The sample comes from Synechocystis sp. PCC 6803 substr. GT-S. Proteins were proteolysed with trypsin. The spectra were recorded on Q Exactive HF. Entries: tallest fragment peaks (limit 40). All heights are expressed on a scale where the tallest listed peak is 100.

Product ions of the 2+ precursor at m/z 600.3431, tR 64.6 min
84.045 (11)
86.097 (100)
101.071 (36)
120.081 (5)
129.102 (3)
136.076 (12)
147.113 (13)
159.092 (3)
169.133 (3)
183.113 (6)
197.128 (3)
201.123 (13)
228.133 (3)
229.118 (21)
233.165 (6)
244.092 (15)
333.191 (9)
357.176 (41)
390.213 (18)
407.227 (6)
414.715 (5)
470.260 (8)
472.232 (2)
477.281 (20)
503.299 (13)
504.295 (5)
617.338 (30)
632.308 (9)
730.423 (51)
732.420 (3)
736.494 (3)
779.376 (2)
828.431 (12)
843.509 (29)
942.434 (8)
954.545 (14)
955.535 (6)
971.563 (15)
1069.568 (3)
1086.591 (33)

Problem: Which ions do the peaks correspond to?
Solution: {"immonium Q-NH3": 84.045, "immonium L/I": 86.097, "immonium Q": 101.071, "y1-H2O": 129.102, "y1": 147.113, "immonium W": 159.092, "a2": 201.123, "internal LN": 228.133, "b2": 229.118, "internal DQ": 244.092, "y2": 333.191, "b3": 357.176, "y3": 390.213, "b4": 470.260, "y4": 503.299, "y5": 617.338, "y6": 730.423, "y7": 843.509, "y8-NH3": 954.545, "y8": 971.563, "y9-NH3": 1069.568, "y9": 1086.591}

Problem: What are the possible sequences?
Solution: IDQLLNLGWK
Confidence in the match: 0.99

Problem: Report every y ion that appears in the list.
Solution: y1, y2, y3, y4, y5, y6, y7, y8 and y9.